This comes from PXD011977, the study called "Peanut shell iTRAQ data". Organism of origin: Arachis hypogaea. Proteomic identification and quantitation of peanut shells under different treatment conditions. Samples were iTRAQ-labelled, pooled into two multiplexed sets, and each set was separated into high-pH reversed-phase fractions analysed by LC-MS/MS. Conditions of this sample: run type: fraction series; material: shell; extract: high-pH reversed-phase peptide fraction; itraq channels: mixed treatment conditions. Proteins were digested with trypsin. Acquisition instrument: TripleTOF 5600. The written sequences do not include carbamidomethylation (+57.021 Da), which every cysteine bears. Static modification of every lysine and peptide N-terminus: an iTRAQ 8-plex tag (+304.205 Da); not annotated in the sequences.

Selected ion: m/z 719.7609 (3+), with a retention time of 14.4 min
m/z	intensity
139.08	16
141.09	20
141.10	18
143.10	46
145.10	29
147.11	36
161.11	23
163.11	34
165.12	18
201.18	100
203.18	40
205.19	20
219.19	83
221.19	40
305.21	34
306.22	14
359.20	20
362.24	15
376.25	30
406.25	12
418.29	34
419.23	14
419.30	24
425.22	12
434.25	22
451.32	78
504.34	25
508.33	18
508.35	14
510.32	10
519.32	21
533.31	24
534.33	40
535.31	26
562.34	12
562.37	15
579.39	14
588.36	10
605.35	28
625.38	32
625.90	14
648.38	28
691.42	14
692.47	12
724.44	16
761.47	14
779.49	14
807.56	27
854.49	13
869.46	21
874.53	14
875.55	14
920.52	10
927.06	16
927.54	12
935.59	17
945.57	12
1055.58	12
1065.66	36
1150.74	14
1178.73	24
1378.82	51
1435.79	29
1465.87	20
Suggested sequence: AKQELAESIQK
Confidence: firm
Mods: only the fixed ones
Chemical formula: C74[13C]21H165N24[15N]3O28
Theoretical neutral mass: 2156.2933 Da
Precursor mass error: -15.0 ppm
Explained intensity: 22%
Stretches of unproven order: K2-E4, I9-Q10
Peak assignments:
139.08	16	none
141.09	20	none
141.10	18	none
143.10	46	none
145.10	29	none
147.11	36	none
161.11	23	none
163.11	34	none
165.12	18	none
201.18	100	none
203.18	40	none
205.19	20	none
219.19	83	none
221.19	40	none
305.21	34	cleaved tag
306.22	14	none
359.20	20	none
362.24	15	none
376.25	30	b1
406.25	12	none
418.29	34	none
419.23	14	none
419.30	24	none
425.22	12	none
434.25	22	none
451.32	78	y1
504.34	25	none
508.33	18	none
508.35	14	none
510.32	10	none
519.32	21	none
533.31	24	none
534.33	40	none
535.31	26	none
562.34	12	none
562.37	15	none
579.39	14	none
588.36	10	none
605.35	28	none
625.38	32	b6²⁺
625.90	14	none
648.38	28	none
691.42	14	none
692.47	12	y3
724.44	16	none
761.47	14	none
779.49	14	y4
807.56	27	none
854.49	13	none
869.46	21	none
874.53	14	none
875.55	14	none
920.52	10	none
927.06	16	none
927.54	12	none
935.59	17	none
945.57	12	none
1055.58	12	none
1065.66	36	b4
1150.74	14	a5
1178.73	24	b5
1378.82	51	b7
1435.79	29	none
1465.87	20	b8